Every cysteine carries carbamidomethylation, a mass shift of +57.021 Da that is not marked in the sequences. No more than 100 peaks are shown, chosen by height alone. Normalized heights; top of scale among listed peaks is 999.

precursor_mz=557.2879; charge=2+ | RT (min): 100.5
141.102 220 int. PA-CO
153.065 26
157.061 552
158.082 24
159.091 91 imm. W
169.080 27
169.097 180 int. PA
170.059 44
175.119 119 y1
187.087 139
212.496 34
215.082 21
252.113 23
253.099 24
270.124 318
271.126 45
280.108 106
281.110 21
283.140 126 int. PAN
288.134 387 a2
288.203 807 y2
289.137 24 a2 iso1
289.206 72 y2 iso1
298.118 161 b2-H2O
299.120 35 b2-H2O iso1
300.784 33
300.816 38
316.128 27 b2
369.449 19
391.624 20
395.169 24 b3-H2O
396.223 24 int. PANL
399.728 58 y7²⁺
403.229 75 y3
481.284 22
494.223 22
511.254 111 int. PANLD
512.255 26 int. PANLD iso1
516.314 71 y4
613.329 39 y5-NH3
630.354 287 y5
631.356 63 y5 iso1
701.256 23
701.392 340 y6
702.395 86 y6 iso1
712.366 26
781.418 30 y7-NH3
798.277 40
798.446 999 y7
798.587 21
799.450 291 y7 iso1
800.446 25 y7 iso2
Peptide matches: {"EWPANLDLR": "99%"}
Modified residues: none
Error: -0.2 ppm
Intensity explained: 74%
Bonds covered: 7 of 8
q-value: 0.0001
Organism: Rattus norvegicus
Order taken from the database: E1-W2

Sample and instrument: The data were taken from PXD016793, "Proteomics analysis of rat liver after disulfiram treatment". The sample derives from Rattus norvegicus. Conditions of this sample: strain: Sprague-Dawley; material: liver; treatment: disulfiram; dose: 100 mg/kg body weight; medium: standard diet; time: 12 weeks. Protease: trypsin. Data were collected with HCD fragmentation on Q Exactive.